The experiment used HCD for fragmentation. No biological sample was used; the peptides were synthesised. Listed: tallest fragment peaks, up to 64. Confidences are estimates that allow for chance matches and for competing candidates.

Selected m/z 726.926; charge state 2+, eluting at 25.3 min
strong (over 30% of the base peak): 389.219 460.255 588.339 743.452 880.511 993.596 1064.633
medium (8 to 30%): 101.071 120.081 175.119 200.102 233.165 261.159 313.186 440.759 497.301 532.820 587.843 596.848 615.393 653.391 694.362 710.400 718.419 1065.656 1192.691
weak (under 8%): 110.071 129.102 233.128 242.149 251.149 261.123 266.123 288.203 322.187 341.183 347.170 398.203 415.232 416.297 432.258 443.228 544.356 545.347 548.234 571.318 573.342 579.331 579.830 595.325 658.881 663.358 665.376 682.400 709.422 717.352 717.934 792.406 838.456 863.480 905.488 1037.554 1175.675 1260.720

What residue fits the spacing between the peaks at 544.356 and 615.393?
Peak-to-peak difference 71.037; matches alanine (A), residue mass 71.037.

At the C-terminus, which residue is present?
Arginine, symbol R.

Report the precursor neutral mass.
(m/z − 1.00728) × 2 = 1451.837 Da.

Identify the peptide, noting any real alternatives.
1. FLQAIHQAQKLR (very high, 99%)

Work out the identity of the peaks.
immonium Q	101.071
immonium H	110.071
immonium F	120.081
y1	175.119
int(QA)	200.102
a2	233.165
int(LQ)	242.149
int(IH)	251.149
b2	261.159
int(HQ)	266.123
y2	288.203
int(LQA)	313.186
int(AIH)	322.187
b3	389.219
y3	416.297
a4	432.258
y7^2+	440.759
b4-NH3	443.228
b4	460.255
y8^2+	497.301
y9^2+	532.820
y4	544.356
a5	545.347
b5	573.342
y10-NH3^2+	588.339
y10^2+	596.848
y5	615.393
y11^2+	653.391
a6	682.400
b6	710.400
prec-NH3^2+	718.419
y6	743.452
b7	838.456
y7-NH3	863.480
y7	880.511
y8	993.596
b9	1037.554
y9	1064.633
y10-NH3	1175.675
y10	1192.691
b11-H2O	1260.720